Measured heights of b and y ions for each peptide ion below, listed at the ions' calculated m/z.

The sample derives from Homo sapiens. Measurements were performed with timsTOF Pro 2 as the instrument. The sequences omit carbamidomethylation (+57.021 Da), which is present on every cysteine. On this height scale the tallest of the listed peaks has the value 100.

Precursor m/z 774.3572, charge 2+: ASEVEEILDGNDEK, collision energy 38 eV
Masse 387.187, Int. 73 = b4; Masse 505.225, Int. 53 = y4; Masse 516.230, Int. 55 = b5
Masse 562.247, Int. 60 = y5; Masse 645.273, Int. 32 = b6; Masse 677.274, Int. 31 = y6
Masse 758.357, Int. 44 = b7; Masse 790.358, Int. 100 = y7; Masse 871.441, Int. 21 = b8
Masse 903.442, Int. 44 = y8; Masse 986.468, Int. 14 = b9; Masse 1032.484, Int. 18 = y9
Masse 1161.527, Int. 55 = y10; Masse 1260.595, Int. 33 = y11

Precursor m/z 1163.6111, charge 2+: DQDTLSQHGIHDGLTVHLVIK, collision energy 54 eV
Masse 359.120, Int. 100 = b3; Masse 472.349, Int. 97 = y4; Masse 925.401, Int. 55 = b8
Masse 979.630, Int. 63 = y9; Masse 1094.657, Int. 92 = y10; Masse 1347.592, Int. 59 = b12

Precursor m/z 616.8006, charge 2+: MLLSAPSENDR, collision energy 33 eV
Masse 245.132, Int. 34 = b2; Masse 290.146, Int. 40 = y2; Masse 404.189, Int. 56 = y3
Masse 445.248, Int. 32 = b4; Masse 533.231, Int. 44 = y4; Masse 613.338, Int. 26 = b6
Masse 620.263, Int. 23 = y5; Masse 717.316, Int. 100 = y6; Masse 788.353, Int. 68 = y7
Masse 875.385, Int. 84 = y8; Masse 988.469, Int. 44 = y9

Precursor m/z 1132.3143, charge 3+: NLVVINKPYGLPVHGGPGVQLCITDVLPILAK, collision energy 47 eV
Masse 539.355, Int. 75 = b5; Masse 653.398, Int. 20 = b6; Masse 753.523, Int. 14 = y7
Masse 801.462, Int. 58 = b15^2; Masse 869.003, Int. 98 = y16^2; Masse 907.010, Int. 64 = b18^2
Masse 969.598, Int. 39 = y9; Masse 1077.115, Int. 34 = b21^2; Masse 1082.682, Int. 40 = y10
Masse 1149.156, Int. 81 = y22^2; Masse 1307.725, Int. 44 = y25^2; Masse 1308.767, Int. 74 = b12
Masse 1428.794, Int. 30 = y27^2; Masse 1532.854, Int. 100 = b29^2

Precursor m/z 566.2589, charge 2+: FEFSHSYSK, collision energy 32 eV
Masse 277.118, Int. 55 = b2; Masse 397.208, Int. 60 = y3; Masse 484.240, Int. 70 = y4
Masse 621.299, Int. 69 = y5; Masse 708.331, Int. 100 = y6; Masse 855.400, Int. 57 = y7
Masse 984.442, Int. 43 = y8; Masse 985.405, Int. 65 = b8

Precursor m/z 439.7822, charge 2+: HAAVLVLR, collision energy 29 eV
Masse 280.140, Int. 29 = b3; Masse 379.209, Int. 35 = b4; Masse 387.271, Int. 42 = y3
Masse 492.293, Int. 51 = b5; Masse 500.355, Int. 67 = y4; Masse 591.361, Int. 25 = b6
Masse 599.424, Int. 55 = y5; Masse 670.461, Int. 100 = y6; Masse 741.498, Int. 93 = y7

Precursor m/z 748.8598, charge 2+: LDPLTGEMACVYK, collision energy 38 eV
Masse 310.176, Int. 69 = y2; Masse 326.171, Int. 49 = b3; Masse 409.245, Int. 47 = y3
Masse 439.255, Int. 65 = b4; Masse 540.303, Int. 100 = b5; Masse 569.275, Int. 51 = y4
Masse 640.312, Int. 53 = y5; Masse 771.353, Int. 51 = y6; Masse 900.395, Int. 58 = y7
Masse 957.417, Int. 75 = y8; Masse 1058.464, Int. 66 = y9; Masse 1171.549, Int. 24 = y10
Masse 1268.601, Int. 46 = y11; Masse 1383.628, Int. 24 = y12

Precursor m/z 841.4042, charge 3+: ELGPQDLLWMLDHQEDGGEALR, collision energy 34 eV
Masse 602.326, Int. 100 = y6; Masse 613.773, Int. 54 = y11^2; Masse 640.294, Int. 51 = b6
Masse 735.836, Int. 63 = y13^2; Masse 753.378, Int. 22 = b7; Masse 828.875, Int. 46 = y14^2
Masse 846.395, Int. 54 = y8; Masse 866.462, Int. 31 = b8; Masse 885.417, Int. 87 = y15^2
Masse 941.959, Int. 17 = y16^2; Masse 974.454, Int. 53 = y9; Masse 999.473, Int. 66 = y17^2
Masse 1063.502, Int. 56 = y18^2; Masse 1112.029, Int. 63 = y19^2; Masse 1140.539, Int. 31 = y20^2
Masse 1226.540, Int. 18 = y11

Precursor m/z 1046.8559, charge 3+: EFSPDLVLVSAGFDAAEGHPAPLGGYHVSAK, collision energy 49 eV
Masse 695.865, Int. 100 = y14^2; Masse 760.386, Int. 60 = y15^2; Masse 788.383, Int. 33 = b7
Masse 818.416, Int. 78 = y8; Masse 901.467, Int. 41 = b8; Masse 1000.535, Int. 48 = b9
Masse 1026.500, Int. 52 = y21^2; Masse 1028.552, Int. 43 = y10; Masse 1070.016, Int. 59 = y22^2
Masse 1119.551, Int. 51 = y23^2; Masse 1176.093, Int. 35 = y24^2; Masse 1196.642, Int. 43 = y12
Masse 1225.627, Int. 42 = y25^2; Masse 1388.209, Int. 41 = y28^2

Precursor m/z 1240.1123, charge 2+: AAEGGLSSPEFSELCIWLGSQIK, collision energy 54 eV
Masse 386.167, Int. 31 = b5; Masse 475.287, Int. 47 = y4; Masse 499.251, Int. 30 = b6
Masse 532.309, Int. 61 = y5; Masse 586.283, Int. 100 = b7; Masse 645.393, Int. 50 = y6
Masse 673.315, Int. 42 = b8; Masse 831.472, Int. 63 = y7; Masse 899.411, Int. 41 = b10
Masse 944.556, Int. 37 = y8; Masse 1104.587, Int. 23 = y9; Masse 1346.714, Int. 28 = y11
Masse 1433.746, Int. 30 = y12; Masse 1580.814, Int. 37 = y13